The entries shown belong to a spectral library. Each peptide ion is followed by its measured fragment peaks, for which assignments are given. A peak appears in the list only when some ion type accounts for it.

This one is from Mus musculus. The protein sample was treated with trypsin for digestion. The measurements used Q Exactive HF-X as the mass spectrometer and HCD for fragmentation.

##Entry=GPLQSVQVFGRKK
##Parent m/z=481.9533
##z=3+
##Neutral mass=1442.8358
Ion m/z   height    Ion
-----------------------------
101.071   18        imm(Q)
120.081   32        imm(F)
127.087   100       a(2)
129.102   59        y(1)-H2O
130.086   14        y(1)-NH3
147.113   22        y(1)
155.082   94        b(2)
242.151   21        int. LQ
268.167   20        b(3)
315.165   14        int. QSV
423.257   12        y(7)-NH3++
431.768   16        y(7)++
462.946   23        y(12)+++
488.331   25        y(4)
524.816   50        y(9)++
579.841   32        y(10)-H2O++
580.334   41        y(10)-NH3++
588.847   43        y(10)++
635.401   61        y(5)
645.389   73        y(11)++
734.469   37        y(6)
862.524   21        y(7)
1048.623  17        y(9)
Conf.: 99%